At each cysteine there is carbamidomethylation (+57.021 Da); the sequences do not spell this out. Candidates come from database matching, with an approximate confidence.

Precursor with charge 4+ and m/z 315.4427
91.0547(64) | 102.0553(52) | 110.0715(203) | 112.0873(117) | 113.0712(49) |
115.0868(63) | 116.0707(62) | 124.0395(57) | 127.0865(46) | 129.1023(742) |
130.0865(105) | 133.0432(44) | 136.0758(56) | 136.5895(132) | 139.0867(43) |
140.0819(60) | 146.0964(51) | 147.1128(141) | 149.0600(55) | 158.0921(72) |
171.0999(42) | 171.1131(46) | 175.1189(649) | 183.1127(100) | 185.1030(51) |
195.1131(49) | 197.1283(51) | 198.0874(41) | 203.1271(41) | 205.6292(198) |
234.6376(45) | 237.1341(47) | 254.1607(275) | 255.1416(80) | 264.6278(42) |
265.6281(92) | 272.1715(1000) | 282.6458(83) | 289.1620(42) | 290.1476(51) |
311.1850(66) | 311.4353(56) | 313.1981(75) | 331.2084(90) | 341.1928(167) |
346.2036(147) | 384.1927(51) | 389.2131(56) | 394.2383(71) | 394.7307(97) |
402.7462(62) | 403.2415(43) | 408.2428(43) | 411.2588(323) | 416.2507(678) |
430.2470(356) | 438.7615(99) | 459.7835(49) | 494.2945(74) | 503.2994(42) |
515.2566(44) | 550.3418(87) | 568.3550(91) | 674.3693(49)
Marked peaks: y1 +R (175.1189); y2 +P (272.1715); y2^2+ (136.5895); y5 +PAK (568.3550); y7^2+ +PR (411.2588); y8^2+ +P (459.7835); y9^2+ +S (503.2994); b2 +PR (254.1607); b3 +S (341.1928); b3^2+ (171.0999); b6^2+ +PPR (346.2036); b7^2+ +P (394.7307); b8^2+ +A (430.2470); b9^2+ +K (494.2945); y1-NH3 (158.0921); y2-NH3 (255.1416); y7-NH3^2+ (402.7462); b2-NH3 (237.1341); b6-NH3 (674.3693); a3 (313.1981); precursor-NH3^4+ (311.1850); int PP (195.1131); int PRPAK (550.3418); Imm-R-NH3 (112.0873); precursor-NH3^4+ isotope (311.4353)
Best candidate: PRSPPRPAKPR (0.99)
Theoretical neutral mass: 1257.7418 Da
Matched intensity: 52%
Protein match: Myelin-associated oligodendrocyte basic protein (Mobp, Q9D2P8)
Position in protein: 105-115
Species: Mus musculus
Observed mass: 1257.742 Da
Stretches of unproven order: P1-R2, P5-R6

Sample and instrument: Source species: Mus musculus. Conditions of this sample: genotype: wild type. Proteins were subjected to digestion with trypsin. Instrument: Q Exactive Plus (fragmentation by HCD).